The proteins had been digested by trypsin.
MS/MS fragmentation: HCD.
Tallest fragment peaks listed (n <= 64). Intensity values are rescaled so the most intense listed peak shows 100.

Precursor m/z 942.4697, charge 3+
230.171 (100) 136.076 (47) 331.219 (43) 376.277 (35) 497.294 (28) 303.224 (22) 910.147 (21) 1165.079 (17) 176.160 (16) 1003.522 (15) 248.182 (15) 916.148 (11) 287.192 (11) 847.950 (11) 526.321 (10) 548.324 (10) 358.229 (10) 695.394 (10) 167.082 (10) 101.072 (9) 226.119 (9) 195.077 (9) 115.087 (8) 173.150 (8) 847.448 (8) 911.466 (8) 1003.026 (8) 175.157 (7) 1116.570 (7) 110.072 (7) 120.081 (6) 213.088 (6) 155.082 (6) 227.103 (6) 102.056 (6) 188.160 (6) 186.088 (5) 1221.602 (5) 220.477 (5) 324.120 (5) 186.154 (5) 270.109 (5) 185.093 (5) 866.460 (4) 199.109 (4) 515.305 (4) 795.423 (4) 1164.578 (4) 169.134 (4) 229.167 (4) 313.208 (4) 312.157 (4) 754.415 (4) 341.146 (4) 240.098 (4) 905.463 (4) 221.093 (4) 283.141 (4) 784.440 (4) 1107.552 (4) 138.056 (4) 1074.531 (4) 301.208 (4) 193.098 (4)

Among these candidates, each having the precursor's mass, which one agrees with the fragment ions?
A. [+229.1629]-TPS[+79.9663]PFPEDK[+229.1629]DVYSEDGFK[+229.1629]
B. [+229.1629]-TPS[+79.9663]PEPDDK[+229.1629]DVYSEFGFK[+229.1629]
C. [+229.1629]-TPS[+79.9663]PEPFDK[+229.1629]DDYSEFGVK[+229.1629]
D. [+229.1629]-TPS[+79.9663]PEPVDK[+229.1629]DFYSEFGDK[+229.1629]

D, namely [+229.1629]-TPS[+79.9663]PEPVDK[+229.1629]DFYSEFGDK[+229.1629].

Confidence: firm
Annotated peaks: 376.28 = y1; 548.32 = y3; 695.39 = y4; 911.47 = y6; 1074.53 = y7; 1221.60 = y8; 847.45 = y10²⁺; 1003.03 = y13²⁺; 331.22 = b1; 1107.55 = y15-NH3²⁺; 497.29 = b3-H3PO4; 303.22 = a1; 312.16 = internal PVD; 784.44 = internal PVDK[+229.1629]D; 102.06 = imm E; 120.08 = imm F; 136.08 = imm Y; 230.17 = whole tag; 847.95 = y10²⁺ isotope; 1003.52 = y13²⁺ isotope